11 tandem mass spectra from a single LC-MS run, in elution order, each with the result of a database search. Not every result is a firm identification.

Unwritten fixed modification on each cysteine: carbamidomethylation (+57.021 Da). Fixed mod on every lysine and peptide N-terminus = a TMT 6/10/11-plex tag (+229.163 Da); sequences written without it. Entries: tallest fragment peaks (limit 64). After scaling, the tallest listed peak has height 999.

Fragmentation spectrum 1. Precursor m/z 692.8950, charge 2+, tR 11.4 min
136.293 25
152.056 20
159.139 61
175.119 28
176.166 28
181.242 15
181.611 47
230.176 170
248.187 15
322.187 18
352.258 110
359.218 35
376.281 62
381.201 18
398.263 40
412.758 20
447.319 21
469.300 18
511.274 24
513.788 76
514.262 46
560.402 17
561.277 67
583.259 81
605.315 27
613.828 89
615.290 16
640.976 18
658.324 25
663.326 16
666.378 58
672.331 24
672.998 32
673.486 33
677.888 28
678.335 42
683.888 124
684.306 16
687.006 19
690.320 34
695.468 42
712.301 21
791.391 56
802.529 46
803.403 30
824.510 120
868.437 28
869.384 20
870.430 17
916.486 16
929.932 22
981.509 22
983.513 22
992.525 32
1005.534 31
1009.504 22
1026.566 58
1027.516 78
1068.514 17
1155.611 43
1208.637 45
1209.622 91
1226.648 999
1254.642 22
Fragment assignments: 359.218 = b1 | 376.281 = y1 | 412.758 = y5++ | 447.319 = y2 | 513.788 = y7++ | 560.402 = y3 | 561.277 = b3 | 673.486 = y4 | 683.888 = prec-H2O++ | 684.306 = a4 | 712.301 = b4 | 824.510 = y5 | 981.509 = a7 | 1009.504 = b7 | 1026.566 = y7
Rank 1: ESDELIAK with a sodium ion in place of a proton (+21.982 Da) (unlocalised), probability 0.90
Measured neutral mass: 1383.775 Da

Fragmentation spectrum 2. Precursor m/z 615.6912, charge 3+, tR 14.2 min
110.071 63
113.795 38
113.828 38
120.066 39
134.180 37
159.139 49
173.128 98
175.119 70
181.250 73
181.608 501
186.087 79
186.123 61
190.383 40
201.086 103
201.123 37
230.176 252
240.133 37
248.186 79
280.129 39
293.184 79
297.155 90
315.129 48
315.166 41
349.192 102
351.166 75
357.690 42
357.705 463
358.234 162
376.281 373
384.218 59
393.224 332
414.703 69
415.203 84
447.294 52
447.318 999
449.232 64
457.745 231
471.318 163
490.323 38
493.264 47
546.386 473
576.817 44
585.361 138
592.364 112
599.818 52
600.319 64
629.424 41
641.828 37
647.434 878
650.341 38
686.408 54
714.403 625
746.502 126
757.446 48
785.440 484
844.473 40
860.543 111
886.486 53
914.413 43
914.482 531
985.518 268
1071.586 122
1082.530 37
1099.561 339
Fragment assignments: 173.128 = internal VT-CO | 186.087 = internal AN | 201.086 = internal EA | 201.123 = internal VT | 358.234 = b1 | 376.281 = y1 | 447.318 = y2 | 471.318 = b2 | 546.386 = y3 | 585.361 = b3 | 629.424 = y4-H2O | 647.434 = y4 | 686.408 = a4 | 714.403 = b4 | 746.502 = y5 | 757.446 = a5 | 785.440 = b5 | 860.543 = y6 | 886.486 = a6 | 914.482 = b6 | 985.518 = b7 | 1082.530 = b8-NH3 | 1099.561 = b8
Rank 1: QLNEAEANVTVAK, probability 0.99
Share of listed intensity explained: 62%; Measured neutral mass: 1844.052 Da

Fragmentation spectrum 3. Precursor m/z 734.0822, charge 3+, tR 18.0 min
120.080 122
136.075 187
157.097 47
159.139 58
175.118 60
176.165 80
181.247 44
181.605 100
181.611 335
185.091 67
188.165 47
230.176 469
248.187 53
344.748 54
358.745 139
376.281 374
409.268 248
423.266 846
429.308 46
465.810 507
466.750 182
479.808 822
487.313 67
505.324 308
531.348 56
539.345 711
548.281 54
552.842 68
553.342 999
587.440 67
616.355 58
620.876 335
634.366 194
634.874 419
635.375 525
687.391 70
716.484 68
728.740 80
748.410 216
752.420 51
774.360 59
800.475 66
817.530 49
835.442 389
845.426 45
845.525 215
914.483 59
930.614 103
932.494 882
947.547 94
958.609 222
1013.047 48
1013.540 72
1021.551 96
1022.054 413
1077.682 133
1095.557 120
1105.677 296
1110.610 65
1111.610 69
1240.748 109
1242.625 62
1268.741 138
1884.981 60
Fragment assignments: 120.080 = imm. F | 136.075 = imm. Y | 358.745 = b2++ | 376.281 = y1 | 423.266 = b3++ | 466.750 = y6++ | 479.808 = b4++ | 487.313 = y2-H2O | 505.324 = y2 | 548.281 = y7++ | 553.342 = b5++ | 587.440 = b1 | 616.355 = y3-H2O | 634.366 = y3 | 634.874 = b6++ | 635.375 = b6++ iso1 | 716.484 = b2 | 748.410 = y4 | 817.530 = a3 | 835.442 = y5 | 845.525 = b3 | 914.483 = y6-H2O | 930.614 = a4 | 932.494 = y6 | 958.609 = b4 | 1077.682 = a5 | 1095.557 = y7 | 1105.677 = b5 | 1240.748 = a6 | 1242.625 = y8 | 1268.741 = b6
Rank 1: KEELFYPSNEEK, probability 0.99
Share of listed intensity explained: 64%; Measured neutral mass: 2199.225 Da

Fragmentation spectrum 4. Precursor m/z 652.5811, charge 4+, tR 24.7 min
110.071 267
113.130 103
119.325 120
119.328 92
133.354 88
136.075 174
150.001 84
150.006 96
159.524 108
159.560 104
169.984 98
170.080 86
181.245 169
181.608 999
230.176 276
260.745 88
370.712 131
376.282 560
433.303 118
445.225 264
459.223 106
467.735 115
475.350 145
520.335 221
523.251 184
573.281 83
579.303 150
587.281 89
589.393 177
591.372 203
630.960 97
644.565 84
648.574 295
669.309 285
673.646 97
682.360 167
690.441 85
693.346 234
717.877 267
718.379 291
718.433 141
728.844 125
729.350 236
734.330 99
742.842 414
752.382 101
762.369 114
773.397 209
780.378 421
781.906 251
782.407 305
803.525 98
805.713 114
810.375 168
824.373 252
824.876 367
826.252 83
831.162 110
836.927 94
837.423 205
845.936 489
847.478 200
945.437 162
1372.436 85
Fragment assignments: no assignments
Rank 1: no peptide assigned
Measured neutral mass: 2606.295 Da

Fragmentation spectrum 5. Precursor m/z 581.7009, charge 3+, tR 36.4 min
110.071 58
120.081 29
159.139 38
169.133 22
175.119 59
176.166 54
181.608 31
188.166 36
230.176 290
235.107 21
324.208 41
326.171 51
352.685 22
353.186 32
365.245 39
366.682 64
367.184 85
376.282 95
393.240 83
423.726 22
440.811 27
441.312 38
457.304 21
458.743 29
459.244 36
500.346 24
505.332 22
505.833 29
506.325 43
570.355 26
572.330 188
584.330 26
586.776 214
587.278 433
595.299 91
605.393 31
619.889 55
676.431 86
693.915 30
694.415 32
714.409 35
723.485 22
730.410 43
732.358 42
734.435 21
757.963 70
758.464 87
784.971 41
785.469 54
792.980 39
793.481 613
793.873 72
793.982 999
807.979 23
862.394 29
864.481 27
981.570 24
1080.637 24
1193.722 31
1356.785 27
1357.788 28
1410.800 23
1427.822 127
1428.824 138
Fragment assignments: 120.081 = imm. F | 365.245 = a1 | 376.282 = y1 | 393.240 = b1 | 440.811 = y3++ | 505.332 = y4++ | 506.325 = b2 | 605.393 = b3 | 734.435 = b4
Rank 1: YLVEEFKK, probability 0.80
Measured neutral mass: 1742.081 Da

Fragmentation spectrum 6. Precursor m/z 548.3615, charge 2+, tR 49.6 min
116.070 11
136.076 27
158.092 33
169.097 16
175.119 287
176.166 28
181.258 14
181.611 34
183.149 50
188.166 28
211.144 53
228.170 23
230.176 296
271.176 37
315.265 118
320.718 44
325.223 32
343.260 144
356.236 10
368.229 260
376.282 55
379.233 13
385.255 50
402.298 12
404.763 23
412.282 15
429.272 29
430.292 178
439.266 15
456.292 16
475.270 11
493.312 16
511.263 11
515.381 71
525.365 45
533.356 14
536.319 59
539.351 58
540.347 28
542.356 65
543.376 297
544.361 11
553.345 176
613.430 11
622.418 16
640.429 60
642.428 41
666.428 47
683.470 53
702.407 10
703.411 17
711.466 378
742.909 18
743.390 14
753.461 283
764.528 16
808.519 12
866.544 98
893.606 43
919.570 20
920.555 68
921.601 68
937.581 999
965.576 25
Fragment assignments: 158.092 = y1-NH3 | 169.097 = internal PA | 175.119 = y1 | 183.149 = internal LP-CO | 211.144 = internal LP | 271.176 = y2-NH3 | 315.265 = a1 | 343.260 = b1 | 368.229 = y3-NH3 | 379.233 = internal LPAP | 385.255 = y3 | 402.298 = a2 | 412.282 = b2-H2O | 430.292 = b2 | 439.266 = y4-NH3 | 456.292 = y4 | 515.381 = a3 | 525.365 = b3-H2O | 536.319 = y5-NH3 | 539.351 = prec-H2O++ | 543.376 = b3 | 553.345 = y5 | 622.418 = b4-H2O | 640.429 = b4 | 666.428 = y6 | 683.470 = a5 | 711.466 = b5 | 753.461 = y7 | 808.519 = b6 | 893.606 = a7 | 921.601 = b7
Rank 1: ISLPAPLR, probability 0.99
Share of listed intensity explained: 58%; Measured neutral mass: 1094.708 Da

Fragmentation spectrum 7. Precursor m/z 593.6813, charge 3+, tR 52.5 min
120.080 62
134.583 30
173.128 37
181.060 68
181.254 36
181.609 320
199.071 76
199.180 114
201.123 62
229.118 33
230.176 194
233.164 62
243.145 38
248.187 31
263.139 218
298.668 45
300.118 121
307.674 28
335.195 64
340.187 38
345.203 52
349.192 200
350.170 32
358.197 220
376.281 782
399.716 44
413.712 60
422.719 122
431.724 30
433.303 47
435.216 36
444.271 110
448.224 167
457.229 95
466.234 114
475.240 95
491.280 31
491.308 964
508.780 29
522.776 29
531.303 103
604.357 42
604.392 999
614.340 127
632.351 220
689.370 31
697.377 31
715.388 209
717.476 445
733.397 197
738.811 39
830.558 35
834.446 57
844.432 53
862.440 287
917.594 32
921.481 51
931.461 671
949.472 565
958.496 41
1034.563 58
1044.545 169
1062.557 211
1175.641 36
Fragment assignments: 173.128 = internal SL-CO | 201.123 = internal SL | 229.118 = internal ID | 345.203 = b1 | 376.281 = y1 | 444.271 = b2 | 491.308 = y2 | 531.303 = b3 | 604.357 = a4 | 604.392 = y3 | 614.340 = b4-H2O | 632.351 = b4 | 715.388 = b5-H2O | 717.476 = y4 | 733.397 = b5 | 830.558 = y5 | 834.446 = a6 | 844.432 = b6-H2O | 862.440 = b6 | 917.594 = y6 | 921.481 = a7 | 931.461 = b7-H2O | 949.472 = b7 | 1034.563 = a8 | 1044.545 = b8-H2O | 1062.557 = b8 | 1175.641 = b9
Rank 1: DVSTTESLLIDK, probability 0.99
Share of listed intensity explained: 69%; Measured neutral mass: 1778.022 Da

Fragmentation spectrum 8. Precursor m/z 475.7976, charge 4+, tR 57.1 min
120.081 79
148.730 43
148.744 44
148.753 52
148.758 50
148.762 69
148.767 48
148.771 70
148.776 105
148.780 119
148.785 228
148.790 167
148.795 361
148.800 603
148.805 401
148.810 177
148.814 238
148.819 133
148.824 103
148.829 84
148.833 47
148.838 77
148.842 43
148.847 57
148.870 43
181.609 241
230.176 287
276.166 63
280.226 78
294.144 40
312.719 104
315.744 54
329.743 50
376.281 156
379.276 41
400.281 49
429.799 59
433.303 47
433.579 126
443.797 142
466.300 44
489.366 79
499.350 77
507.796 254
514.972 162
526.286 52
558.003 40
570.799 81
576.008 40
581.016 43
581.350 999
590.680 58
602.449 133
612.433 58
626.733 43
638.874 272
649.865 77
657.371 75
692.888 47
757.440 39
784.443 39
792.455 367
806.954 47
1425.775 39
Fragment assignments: 120.081 = imm. F | 329.743 = b2++ | 376.281 = y1 | 379.276 = b3++ | 443.797 = b4++ | 489.366 = y2 | 507.796 = y6++ | 581.350 = b6++ | 602.449 = y3 | 649.865 = b7++ | 657.371 = y9++
Rank 1: KAVEFQDILK with a sodium ion in place of a proton (+21.982 Da); the site is not settled, probability 0.90
Measured neutral mass: 1899.161 Da

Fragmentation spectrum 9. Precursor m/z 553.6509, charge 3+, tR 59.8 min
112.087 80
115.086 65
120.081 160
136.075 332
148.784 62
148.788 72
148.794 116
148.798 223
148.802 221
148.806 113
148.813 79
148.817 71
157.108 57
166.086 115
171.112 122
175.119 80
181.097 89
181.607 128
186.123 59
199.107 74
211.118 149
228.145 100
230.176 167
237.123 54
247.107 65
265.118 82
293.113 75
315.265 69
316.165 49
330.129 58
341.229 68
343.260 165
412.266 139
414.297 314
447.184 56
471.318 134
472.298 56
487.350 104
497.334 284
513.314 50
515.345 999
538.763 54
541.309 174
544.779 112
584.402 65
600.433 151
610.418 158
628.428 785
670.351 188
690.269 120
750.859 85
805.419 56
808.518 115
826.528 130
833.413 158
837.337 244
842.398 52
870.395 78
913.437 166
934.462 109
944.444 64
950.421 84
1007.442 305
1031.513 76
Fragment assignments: no assignments
Rank 1: not identified
Measured neutral mass: 1657.931 Da

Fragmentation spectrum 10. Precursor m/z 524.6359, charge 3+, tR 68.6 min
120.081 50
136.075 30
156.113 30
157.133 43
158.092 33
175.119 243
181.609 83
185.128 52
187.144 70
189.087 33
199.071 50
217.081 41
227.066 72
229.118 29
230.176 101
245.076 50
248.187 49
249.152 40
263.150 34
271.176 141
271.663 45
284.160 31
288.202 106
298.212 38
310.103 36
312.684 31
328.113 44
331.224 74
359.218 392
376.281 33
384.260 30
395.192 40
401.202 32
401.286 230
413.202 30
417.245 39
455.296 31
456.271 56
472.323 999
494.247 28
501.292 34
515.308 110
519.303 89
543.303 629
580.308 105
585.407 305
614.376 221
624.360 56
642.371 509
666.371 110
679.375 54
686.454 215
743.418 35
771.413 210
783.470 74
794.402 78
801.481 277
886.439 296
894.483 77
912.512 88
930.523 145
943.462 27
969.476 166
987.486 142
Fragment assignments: 157.133 = internal IA-CO | 158.092 = y1-NH3 | 175.119 = y1 | 185.128 = internal IA | 189.087 = internal DT-CO | 199.071 = internal DT-H2O | 217.081 = internal DT | 227.066 = internal ED-H2O | 229.118 = internal VE | 245.076 = internal ED | 271.176 = y2-NH3 | 284.160 = internal PSV | 288.202 = y2 | 298.212 = internal IAI | 331.224 = a1 | 359.218 = b1 | 384.260 = y3-NH3 | 401.202 = internal DTIA | 401.286 = y3 | 413.202 = internal PSVE | 455.296 = y4-NH3 | 456.271 = b2 | 472.323 = y4 | 515.308 = y9++ | 543.303 = b3 | 585.407 = y5 | 614.376 = a4 | 624.360 = b4-H2O | 642.371 = b4 | 686.454 = y6 | 743.418 = a5 | 771.413 = b5 | 783.470 = y7-H2O | 801.481 = y7 | 886.439 = b6 | 912.512 = y8-H2O | 930.523 = y8 | 969.476 = b7-H2O | 987.486 = b7
Rank 1: EPSVEDTIAILR, probability 0.99
Share of listed intensity explained: 82%; Measured neutral mass: 1570.886 Da

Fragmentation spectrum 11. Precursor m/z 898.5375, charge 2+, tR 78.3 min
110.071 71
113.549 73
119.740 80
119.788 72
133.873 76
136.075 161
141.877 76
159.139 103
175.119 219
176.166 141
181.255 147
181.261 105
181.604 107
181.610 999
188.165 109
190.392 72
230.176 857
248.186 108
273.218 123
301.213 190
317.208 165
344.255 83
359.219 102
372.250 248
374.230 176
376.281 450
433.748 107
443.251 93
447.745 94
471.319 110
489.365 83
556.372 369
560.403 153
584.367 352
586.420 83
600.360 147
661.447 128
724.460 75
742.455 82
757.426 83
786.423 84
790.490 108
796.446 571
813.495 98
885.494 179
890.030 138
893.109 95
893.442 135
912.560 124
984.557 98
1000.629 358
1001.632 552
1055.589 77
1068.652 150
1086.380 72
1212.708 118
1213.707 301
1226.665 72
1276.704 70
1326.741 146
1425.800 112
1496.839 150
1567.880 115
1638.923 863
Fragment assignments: 317.208 = b1 | 374.230 = b2 | 376.281 = y1 | 489.365 = y2 | 556.372 = a4 | 560.403 = y3 | 584.367 = b4 | 661.447 = y4 | 790.490 = y5 | 796.446 = b6 | 890.030 = prec-NH3++ | 1000.629 = y7 | 1212.708 = y9
Rank 1: SGPLPDPIETAIK, probability 0.99
Share of listed intensity explained: 27%; Measured neutral mass: 1795.060 Da

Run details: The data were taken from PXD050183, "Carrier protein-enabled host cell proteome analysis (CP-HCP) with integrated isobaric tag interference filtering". Organism: Escherichia coli. Experimental condition: strain: DH5-alpha; material: cell lysate digest; medium: LB broth. Enzyme used for proteolysis: trypsin. The measurements used Orbitrap Fusion as the mass spectrometer and HCD for fragmentation.